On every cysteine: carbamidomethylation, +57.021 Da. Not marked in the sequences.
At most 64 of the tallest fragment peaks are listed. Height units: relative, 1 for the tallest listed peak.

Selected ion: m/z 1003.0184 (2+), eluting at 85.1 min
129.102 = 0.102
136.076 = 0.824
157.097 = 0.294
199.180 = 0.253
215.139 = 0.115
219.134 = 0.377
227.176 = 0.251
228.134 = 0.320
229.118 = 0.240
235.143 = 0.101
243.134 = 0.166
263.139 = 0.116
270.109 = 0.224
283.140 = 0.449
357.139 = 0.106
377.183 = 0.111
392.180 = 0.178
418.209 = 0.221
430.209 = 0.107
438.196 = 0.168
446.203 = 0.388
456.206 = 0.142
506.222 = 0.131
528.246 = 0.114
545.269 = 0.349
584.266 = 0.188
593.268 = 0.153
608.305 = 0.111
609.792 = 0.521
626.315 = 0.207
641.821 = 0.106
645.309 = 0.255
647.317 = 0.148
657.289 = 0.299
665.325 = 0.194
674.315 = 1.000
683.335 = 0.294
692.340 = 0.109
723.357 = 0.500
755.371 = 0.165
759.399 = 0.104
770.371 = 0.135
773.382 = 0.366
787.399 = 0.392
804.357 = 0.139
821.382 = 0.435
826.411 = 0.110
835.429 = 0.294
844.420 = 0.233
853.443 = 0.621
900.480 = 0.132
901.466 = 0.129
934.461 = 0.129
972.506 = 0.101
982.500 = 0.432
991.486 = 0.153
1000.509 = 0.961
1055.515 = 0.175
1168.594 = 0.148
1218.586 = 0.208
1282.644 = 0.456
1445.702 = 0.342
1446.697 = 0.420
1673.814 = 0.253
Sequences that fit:
1. GVAPDGSVGLFPANYVEIIS | 0.99
Modifications: none
Elemental formula: C92H141N21O29
Calculated mass: 2004.0204 Da
Intensity explained: 57%
Cleavages seen: 11 of 19
Order not fixed by the main ion series: G1-V2, P4-S7, G9-L10, P12-A13, V16-E17, I19-S20
Fragment annotation: 674.315 int. PANYVE, 1000.509 b11, 136.076 imm. Y, 853.443 b10, 1282.644 b14, 283.140 int. PAN, 982.500 b11-H2O, 1446.697 b15 13C, 446.203 int. PANY, 219.134 y2, 545.269 int. PANYV, 1445.702 b15, 228.134 b3, 157.097 b2, 683.335 b8, 835.429 b10-H2O, 1673.814 b17, 270.109 int. PDG, 665.325 b8-H2O, 584.266 b7, 392.180 int. YVE, 1168.594 b13, 456.206 int. PDGSV, 506.222 int. NYVE, 377.183 int. NYV, 430.209 int. FPAN, 357.139 int. PDGS, 129.102 a2

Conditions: Peptides were produced with trypsin as the protease. The peptide ions were fragmented by HCD.